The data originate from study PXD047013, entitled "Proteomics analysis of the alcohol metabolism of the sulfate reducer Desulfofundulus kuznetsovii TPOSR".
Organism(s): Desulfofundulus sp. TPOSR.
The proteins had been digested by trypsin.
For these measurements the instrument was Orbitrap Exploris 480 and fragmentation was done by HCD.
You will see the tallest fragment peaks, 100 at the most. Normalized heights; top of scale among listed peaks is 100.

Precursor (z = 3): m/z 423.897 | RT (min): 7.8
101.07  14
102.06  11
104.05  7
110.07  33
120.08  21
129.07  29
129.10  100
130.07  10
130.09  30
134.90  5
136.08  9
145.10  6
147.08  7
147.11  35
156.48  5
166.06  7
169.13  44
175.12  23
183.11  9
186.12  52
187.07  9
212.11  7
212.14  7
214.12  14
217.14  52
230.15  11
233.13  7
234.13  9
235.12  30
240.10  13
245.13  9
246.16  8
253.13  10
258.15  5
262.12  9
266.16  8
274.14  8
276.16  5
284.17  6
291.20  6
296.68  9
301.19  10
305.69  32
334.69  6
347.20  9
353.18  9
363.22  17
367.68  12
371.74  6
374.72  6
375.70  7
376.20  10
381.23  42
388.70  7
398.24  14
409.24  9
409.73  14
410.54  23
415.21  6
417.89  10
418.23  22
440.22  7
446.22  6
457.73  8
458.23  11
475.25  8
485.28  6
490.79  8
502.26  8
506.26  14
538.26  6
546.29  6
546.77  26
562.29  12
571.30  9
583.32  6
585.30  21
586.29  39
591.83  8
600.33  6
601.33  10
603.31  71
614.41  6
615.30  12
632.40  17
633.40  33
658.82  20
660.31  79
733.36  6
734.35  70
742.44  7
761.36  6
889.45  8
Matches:
#1 SW[Oxidation]RVDTKPHK [90%]
Elemental formula: C56H88N18O16 | Monoisotopic mass: 1268.6626 Da | Share of listed intensity explained: 30% | Observed mass: 1268.669 Da
Fragment assignments:
ion	m/z
y1-H2O	129.10
b5	660.31
y3	381.23
y1	147.11
imm. H	110.07
y5 2+	305.69
y1-NH3	130.09
y3-H2O	363.22
b9 2+	562.29
precursor-H2O 3+	417.89
a2	262.12
y5-H2O 2+	296.68
y9 2+	591.83
y2-H2O	266.16
b7	889.45
y8 2+	490.79
b3	446.22
y2	284.17
a6	733.36
b6	761.36